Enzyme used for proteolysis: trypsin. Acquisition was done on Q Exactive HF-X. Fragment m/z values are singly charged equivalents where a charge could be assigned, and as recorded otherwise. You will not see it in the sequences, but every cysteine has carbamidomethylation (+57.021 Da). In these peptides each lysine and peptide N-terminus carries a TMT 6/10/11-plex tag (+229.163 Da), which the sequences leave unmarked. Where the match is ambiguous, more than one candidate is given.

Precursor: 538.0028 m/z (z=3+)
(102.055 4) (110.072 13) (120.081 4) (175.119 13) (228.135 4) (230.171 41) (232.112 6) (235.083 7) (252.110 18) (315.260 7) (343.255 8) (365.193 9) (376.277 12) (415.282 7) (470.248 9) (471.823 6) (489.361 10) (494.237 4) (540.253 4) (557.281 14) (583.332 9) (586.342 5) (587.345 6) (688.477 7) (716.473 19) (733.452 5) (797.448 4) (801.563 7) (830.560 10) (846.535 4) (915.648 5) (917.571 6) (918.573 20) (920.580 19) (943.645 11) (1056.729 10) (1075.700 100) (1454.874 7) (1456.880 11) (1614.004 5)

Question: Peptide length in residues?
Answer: Residue count: 10.

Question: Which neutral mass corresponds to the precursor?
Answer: With 1.00728 as the proton mass, (m/z − 1.00728) × 3 = 1610.987 Da.

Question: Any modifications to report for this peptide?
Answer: The answer is no.

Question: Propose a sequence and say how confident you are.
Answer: KELLLPGNNR [0.99]

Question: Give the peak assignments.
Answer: 230.171 is cleaved tag; 716.473 is b2; 557.281 is y5; 175.119 is y1; 415.282 is b3++; 688.477 is a2; 801.563 is a3; 471.823 is b4++; 540.253 is y5-NH3; 102.055 is imm. E

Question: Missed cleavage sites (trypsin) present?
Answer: 1, after K1.